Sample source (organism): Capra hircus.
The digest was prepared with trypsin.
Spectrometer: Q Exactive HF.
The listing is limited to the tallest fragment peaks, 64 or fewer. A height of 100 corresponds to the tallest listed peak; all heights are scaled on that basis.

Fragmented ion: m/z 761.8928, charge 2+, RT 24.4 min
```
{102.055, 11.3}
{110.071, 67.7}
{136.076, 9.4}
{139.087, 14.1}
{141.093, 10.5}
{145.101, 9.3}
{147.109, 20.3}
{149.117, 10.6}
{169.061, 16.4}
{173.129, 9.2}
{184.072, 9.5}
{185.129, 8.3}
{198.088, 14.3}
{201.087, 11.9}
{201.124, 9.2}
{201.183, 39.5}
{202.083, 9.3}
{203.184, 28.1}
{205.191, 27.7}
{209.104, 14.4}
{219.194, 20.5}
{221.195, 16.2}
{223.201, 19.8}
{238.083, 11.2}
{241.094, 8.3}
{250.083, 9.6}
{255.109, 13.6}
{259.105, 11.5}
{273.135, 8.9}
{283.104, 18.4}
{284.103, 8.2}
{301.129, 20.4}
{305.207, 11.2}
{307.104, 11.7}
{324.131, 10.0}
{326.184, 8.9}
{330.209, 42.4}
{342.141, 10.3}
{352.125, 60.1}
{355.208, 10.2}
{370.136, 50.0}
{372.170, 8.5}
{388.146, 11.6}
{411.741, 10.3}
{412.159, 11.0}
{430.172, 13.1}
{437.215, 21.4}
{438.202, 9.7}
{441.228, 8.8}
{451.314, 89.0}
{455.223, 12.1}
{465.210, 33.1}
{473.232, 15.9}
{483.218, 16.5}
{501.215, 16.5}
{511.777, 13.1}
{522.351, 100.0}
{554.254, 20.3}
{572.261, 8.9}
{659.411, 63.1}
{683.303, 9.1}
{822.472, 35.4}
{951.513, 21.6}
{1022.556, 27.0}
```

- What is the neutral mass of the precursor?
  Neutral mass = 2 × (m/z − 1.00728) = 1521.771 Da.

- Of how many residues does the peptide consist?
  Number of residues: 12.

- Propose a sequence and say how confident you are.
  EGGGSLAEYHAK[iTRAQ8plex], 0.99

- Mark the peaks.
  a1 at 102.055, Imm-H at 110.071, Imm-Y at 136.076, b2-H2O at 169.061, internal-LA at 185.129, internal-AE at 201.087, internal-GGS at 202.083, internal-HA at 209.104, internal-YH-CO at 273.135, b4-H2O at 283.104, internal-YH at 301.129, tag ion at 305.207, b5-H2O at 370.136, b5 at 388.146, internal-EYH-H2O at 412.159, internal-EYH at 430.172, y1 at 451.314, b6-H2O at 483.218, b10²⁺ at 501.215, y6²⁺ at 511.777, y2 at 522.351, b7-H2O at 554.254, b7 at 572.261, y3 at 659.411, y4 at 822.472, y5 at 951.513, y6 at 1022.556